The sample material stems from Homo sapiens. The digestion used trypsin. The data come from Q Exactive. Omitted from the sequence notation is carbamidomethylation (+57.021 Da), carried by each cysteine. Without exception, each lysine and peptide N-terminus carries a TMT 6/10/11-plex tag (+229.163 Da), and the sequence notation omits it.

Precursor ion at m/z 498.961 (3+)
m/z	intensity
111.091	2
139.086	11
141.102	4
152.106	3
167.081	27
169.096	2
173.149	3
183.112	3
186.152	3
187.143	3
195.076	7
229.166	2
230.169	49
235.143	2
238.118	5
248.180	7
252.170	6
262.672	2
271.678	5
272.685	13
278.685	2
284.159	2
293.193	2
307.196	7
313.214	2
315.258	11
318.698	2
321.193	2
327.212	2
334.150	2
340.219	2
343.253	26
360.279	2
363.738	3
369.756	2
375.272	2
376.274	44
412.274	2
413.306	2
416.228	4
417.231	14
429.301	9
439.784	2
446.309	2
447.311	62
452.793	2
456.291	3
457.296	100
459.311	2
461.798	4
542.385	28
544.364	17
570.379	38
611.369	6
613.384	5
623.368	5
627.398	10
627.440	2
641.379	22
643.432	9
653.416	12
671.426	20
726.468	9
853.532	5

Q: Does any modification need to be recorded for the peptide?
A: Yes. On the peptide: phosphorylation on S6.

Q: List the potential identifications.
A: LNLTLS[Phospho]PAK
Match probability: 0.99

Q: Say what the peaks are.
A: 376.27 (y1) | 447.31 (y2) | 544.36 (y3) | 272.69 (y3 2+) | 343.25 (b1) | 457.30 (b2) | 570.38 (b3) | 671.43 (b4) | 613.38 (y4-H3PO4) | 307.20 (y4-H3PO4 2+) | 726.47 (y5-H3PO4) | 363.74 (y5-H3PO4 2+) | 653.42 (b4-H2O) | 853.53 (b6-H3PO4) | 315.26 (a1) | 429.30 (a2) | 542.39 (a3) | 643.43 (a4) | 141.10 (PA-CO internal) | 169.10 (PA internal) | 230.17 (cleaved tag)

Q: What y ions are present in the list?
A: y1, y2 and y3.

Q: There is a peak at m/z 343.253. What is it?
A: The signal at m/z 343.253 is annotated b1: the first residue (L), charge 1+.